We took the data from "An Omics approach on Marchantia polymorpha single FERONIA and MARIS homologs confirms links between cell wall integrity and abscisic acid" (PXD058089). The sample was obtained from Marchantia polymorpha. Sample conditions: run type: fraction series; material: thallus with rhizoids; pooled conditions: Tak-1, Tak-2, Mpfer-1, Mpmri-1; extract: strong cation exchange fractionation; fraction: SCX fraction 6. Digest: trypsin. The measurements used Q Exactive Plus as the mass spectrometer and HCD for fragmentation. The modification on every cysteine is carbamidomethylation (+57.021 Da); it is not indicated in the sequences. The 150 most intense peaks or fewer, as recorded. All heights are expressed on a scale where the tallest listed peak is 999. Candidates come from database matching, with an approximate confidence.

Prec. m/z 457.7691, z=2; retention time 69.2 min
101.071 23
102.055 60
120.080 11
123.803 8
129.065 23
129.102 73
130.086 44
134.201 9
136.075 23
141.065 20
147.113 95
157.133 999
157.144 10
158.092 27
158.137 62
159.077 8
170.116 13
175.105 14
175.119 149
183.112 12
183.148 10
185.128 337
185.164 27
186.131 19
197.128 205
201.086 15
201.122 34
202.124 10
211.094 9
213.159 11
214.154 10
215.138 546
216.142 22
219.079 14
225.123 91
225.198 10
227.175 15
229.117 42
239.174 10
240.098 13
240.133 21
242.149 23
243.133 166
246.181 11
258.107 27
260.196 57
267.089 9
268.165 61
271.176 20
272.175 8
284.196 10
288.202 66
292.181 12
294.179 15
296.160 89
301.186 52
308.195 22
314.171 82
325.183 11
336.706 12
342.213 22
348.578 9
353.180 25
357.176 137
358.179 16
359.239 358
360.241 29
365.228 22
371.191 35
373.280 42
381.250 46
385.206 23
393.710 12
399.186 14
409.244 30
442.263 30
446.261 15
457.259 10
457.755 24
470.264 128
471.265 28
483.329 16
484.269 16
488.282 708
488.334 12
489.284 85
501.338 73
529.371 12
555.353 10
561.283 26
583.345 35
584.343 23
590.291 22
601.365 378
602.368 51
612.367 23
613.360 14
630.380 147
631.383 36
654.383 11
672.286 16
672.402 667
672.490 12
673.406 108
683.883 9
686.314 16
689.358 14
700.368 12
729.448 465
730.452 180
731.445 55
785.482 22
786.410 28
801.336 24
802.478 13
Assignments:
ion	m/z
y4	488.28
y6	672.40
a2	215.14
y5	601.37
y3	359.24
b2	243.13
y1	175.12
y6 isotope	673.41
b2-H2O	225.12
b3-H2O	296.16
y4 isotope	489.28
b3	314.17
y2	288.20
a1	102.06
y5 2+	301.19
y5 isotope	602.37
b4-H2O	409.24
y3 isotope	360.24
y1-NH3	158.09
int ALEA	385.21
y3-NH3	342.21
a2 isotope	216.14
y7	785.48
y2-NH3	271.18
int EA	201.09
y6 2+	336.71
y5-H2O 2+	292.18
Top candidate: ELALEALR
Estimated confidence: confident
Calculated mass: 913.5233 Da
Mass error: +0.4 ppm
Bonds covered: 7 of 7
Measured neutral mass: 913.524 Da
Likely co-fragmented peptide: AIVEQLLK, charge 2, m/z 457.29; its peaks: y1 147.11, b2 185.13, y2 260.20, b3 284.20, y3 373.28, y4 501.34, y5 630.38, b6 654.38, y6 729.45